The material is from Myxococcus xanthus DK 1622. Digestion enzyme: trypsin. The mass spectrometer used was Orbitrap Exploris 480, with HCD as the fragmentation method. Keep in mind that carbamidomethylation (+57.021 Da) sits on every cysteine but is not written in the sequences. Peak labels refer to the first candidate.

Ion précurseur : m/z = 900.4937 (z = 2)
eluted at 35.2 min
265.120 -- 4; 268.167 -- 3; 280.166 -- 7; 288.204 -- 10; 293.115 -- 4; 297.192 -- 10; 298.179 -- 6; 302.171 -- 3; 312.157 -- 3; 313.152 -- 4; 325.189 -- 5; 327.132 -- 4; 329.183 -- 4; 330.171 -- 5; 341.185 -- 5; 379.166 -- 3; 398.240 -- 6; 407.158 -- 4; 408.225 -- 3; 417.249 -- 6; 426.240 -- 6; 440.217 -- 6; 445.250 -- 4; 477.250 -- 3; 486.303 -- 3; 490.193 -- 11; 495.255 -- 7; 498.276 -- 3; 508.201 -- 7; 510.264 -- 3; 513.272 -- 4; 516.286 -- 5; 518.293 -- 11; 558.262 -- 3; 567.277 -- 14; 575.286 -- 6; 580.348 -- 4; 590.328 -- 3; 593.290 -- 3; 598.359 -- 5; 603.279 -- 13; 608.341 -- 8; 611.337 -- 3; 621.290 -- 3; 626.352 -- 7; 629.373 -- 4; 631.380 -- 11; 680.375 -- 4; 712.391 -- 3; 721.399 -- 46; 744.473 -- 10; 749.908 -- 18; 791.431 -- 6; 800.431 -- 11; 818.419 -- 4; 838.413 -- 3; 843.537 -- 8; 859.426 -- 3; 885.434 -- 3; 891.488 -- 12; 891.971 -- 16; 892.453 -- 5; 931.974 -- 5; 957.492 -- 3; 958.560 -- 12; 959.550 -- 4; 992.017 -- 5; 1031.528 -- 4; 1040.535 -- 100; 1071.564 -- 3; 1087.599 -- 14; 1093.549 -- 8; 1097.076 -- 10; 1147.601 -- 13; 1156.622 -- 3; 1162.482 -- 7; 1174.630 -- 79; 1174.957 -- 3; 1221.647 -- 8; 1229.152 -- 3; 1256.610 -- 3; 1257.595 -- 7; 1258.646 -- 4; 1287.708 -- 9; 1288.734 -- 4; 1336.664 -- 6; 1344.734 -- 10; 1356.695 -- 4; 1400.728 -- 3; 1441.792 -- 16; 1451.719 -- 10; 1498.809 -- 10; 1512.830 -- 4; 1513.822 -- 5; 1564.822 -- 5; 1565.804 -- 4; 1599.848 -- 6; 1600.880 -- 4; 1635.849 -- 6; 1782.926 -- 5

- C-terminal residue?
  R = arginine.

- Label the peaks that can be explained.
  268.167  PGI internal
288.204  y2+
302.171  b3+
313.152  TGPG internal
325.189  GPGI internal
341.185  b4-H2O+
417.249  y3+
495.255  b6-H2O+
513.272  b6+
518.293  y4+
598.359  a7+
608.341  b7-H2O+
626.352  b7+
631.380  y5+
712.391  y13-H2O++
721.399  y13++
744.473  y6+
749.908  y14++
791.431  y15-H2O++
800.431  y15++
843.537  y7+
891.488  p-H2O++
891.971  p-NH3++
958.560  y8+
1087.599  y9+
1156.622  y10-H2O+
1174.630  y10+
1287.708  y11+
1344.734  y12+
1441.792  y13+
1498.809  y14+
1599.848  y15+

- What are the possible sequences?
  1) SLTGPGISEDVLLTELR (confidence 99%)
Probably mixed in: GGEYTIPSIFAIDDKGNELIGYEAK, 3+, precursor 900.79. Ions: b4+ 407.158, b5+ 508.201, y5+ 567.277, b6+ 621.290, y10+ 1093.549, y11+ 1221.647